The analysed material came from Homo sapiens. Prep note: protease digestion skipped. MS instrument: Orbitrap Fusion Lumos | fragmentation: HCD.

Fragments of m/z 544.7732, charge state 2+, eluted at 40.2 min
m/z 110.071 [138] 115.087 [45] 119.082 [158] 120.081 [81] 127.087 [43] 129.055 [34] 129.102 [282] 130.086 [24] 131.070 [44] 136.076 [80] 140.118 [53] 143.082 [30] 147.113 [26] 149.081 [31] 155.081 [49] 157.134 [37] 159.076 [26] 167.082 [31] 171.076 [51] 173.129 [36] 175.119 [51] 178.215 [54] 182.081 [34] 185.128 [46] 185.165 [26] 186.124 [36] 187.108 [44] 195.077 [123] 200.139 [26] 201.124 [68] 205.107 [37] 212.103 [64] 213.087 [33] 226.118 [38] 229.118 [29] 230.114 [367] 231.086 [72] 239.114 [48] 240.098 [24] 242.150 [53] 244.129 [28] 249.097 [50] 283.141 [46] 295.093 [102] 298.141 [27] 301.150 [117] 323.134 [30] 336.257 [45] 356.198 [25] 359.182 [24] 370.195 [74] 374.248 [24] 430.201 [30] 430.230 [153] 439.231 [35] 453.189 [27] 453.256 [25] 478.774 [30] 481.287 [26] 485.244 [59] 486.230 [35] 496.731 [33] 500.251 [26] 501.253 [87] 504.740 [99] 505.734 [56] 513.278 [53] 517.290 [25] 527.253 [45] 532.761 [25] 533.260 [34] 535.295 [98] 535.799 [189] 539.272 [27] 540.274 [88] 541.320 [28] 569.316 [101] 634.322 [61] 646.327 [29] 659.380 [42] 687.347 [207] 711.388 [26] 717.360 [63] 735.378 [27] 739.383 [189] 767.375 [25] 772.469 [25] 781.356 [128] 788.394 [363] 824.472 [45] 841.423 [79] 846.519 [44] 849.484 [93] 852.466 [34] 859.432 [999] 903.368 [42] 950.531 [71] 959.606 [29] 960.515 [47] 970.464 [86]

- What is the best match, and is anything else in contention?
  TQATFTRTY [99%]

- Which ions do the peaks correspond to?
    120.081 F immonium
  136.076 Y immonium
  182.081 y1+
  212.103 b2-H2O+
  213.087 b2-NH3+
  230.114 b2+
  283.141 b3-H2O+
  301.150 b3+
  439.231 y3+
  485.244 y8-H2O++
  540.274 y4+
  687.347 y5+
  788.394 y6+
  841.423 y7-H2O+
  859.432 y7+
  970.464 y8-NH3+

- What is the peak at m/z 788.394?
  It is y6+ at m/z 788.394: the last 6 residues (TFTRTY), charge 1+.

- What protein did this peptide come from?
  Protein TASOR 2 (TASOR2, Q5VWN6), residues 973 to 981.

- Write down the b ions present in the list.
  b2 and b3.